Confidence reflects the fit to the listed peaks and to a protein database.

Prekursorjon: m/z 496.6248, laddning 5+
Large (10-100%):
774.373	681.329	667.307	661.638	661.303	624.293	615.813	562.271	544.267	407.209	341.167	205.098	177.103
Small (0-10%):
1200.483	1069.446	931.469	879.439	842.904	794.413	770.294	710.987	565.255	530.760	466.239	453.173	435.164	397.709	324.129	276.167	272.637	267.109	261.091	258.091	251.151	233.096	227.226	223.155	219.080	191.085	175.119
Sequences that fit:
1. GFGSMEGEHWMGLEHIHHMTR: high, 99%
Formula: C107H155N33O30S3; Precursor mass error: +3.9 ppm; Intensity explained: 85%; Protein match: Microfibril-associated glycoprotein 4-like (mfap4.14, A0A2R8RUH9); Organism: Danio rerio; Measured neutral mass: 2478.088 Da; Order not shown by the fragments: G1-F2, G3-S4, G7-E8, W10-M11, G12-L13
Fragment ions:
* 175.12 = y(1)
* 177.10 = a(2)
* 191.09 = internal-SM-CO
* 205.10 = b(2)
* 219.08 = internal-SM
* 223.16 = internal-HI-CO
* 233.10 = internal-MT
* 251.15 = internal-HI
* 261.09 = internal-ME
* 267.11 = internal-EH
* 272.64 = y(4) 2+
* 276.17 = y(2)
* 324.13 = internal-GEH
* 341.17 = y(5) 2+
* 397.71 = y(6) 2+
* 407.21 = y(3)
* 453.17 = internal-EGEH
* 466.24 = y(7) 2+
* 530.76 = y(8) 2+
* 544.27 = y(4)
* 562.27 = y(13) 3+
* 615.81 = y(10) 2+
* 624.29 = y(15) 3+
* 667.31 = y(16) 3+
* 681.33 = y(5)
* 710.99 = y(17) 3+
* 774.37 = y(12) 2+
* 794.41 = y(6)
* 842.90 = y(13) 2+
* 931.47 = y(7)

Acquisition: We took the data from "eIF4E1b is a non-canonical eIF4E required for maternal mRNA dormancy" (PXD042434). Taxonomy: Danio rerio. Digestion: trypsin. Ions fragmented via HCD.